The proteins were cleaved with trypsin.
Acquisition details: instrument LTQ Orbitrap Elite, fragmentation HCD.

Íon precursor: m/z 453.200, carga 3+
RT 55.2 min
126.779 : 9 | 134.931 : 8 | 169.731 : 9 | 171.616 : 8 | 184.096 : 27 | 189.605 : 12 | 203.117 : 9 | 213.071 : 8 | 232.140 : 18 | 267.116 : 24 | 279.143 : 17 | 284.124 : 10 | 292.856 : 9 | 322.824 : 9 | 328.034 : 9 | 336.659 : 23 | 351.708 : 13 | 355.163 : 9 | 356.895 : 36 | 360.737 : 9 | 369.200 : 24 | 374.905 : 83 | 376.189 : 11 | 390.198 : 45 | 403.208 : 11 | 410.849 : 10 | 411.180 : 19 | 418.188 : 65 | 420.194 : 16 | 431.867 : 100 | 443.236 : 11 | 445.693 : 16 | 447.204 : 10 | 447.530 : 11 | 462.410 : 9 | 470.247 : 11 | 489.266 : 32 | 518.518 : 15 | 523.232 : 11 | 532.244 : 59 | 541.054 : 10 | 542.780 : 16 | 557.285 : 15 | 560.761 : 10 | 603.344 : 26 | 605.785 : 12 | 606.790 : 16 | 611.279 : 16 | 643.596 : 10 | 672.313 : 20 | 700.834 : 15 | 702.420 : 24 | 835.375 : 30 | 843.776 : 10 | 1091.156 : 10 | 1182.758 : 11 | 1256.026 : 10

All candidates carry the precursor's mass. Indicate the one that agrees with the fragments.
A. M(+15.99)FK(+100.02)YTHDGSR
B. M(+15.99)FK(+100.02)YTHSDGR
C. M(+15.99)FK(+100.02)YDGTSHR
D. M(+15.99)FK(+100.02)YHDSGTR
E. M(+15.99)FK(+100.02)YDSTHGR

Best fit: E
Matched ions (b and y): 7 for A, 8 for B, 9 for C, 7 for D and 12 for E.

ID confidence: 0.90
Explained peaks: [(232.140, "y(2)"), (267.116, "a(2)"), (279.143, "y(5)++"), (336.659, "y(6)++"), (369.200, "y(3)"), (418.188, "y(7)++"), (431.867, "prec-CH4SO+++"), (447.204, "prec-H2O+++"), (447.530, "prec-NH3+++"), (470.247, "y(4)"), (523.232, "b(3)"), (532.244, "y(8)++"), (557.285, "y(5)"), (605.785, "y(9)++"), (672.313, "y(6)"), (835.375, "y(7)")]